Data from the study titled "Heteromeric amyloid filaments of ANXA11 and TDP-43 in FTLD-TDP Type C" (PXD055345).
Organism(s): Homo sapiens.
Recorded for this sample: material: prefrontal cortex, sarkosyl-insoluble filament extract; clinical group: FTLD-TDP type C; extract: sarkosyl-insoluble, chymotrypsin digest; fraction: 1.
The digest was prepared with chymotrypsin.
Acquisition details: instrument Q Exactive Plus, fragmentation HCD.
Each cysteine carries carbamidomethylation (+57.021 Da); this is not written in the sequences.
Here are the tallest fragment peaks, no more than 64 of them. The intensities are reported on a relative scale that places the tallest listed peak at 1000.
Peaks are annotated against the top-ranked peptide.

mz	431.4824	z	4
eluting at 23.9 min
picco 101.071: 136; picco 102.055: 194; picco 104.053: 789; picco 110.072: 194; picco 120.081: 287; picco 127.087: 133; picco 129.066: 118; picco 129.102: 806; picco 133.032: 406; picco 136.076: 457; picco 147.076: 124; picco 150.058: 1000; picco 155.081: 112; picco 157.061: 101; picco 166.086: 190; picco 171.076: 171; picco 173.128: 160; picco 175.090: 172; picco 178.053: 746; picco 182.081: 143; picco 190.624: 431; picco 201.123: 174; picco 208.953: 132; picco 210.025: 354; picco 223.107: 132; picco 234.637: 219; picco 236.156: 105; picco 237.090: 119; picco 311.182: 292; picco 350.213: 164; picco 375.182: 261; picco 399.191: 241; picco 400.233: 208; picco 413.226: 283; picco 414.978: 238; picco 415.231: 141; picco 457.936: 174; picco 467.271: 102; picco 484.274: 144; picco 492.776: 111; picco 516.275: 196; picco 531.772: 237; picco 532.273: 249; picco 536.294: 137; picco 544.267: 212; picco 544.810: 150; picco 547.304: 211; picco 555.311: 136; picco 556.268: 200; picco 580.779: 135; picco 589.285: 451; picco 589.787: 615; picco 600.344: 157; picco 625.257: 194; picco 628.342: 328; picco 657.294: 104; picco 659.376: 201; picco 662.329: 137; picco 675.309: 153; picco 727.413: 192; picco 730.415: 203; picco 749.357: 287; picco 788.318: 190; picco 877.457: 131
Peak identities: immonium E at 102.055; immonium M at 104.053; y1 at 150.058; y2 at 237.090; b3 at 400.233; b12+++ at 467.271; b8++ at 492.776; b9++ at 536.294; b10++ at 600.344; b5 at 628.342; b6 at 727.413
Ranking:
1. RKDVEVKESKLSSSM: 0.99
Molecular formula: C71H127N21O26S | Calculated monoisotopic mass: 1721.8982 Da | Precursor mass error: +1.3 ppm | Share of listed intensity explained: 21% | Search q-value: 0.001 | Protein match: ELKS/Rab6-interacting/CAST family member 1 (ERC1, Q8IUD2) | Residues: 169-183 | Neutral mass: 1721.900 Da | Termini: one end was not made by the enzyme | Stretches of unproven order: R1-D3, V4-E5, K7-E8, L11-S12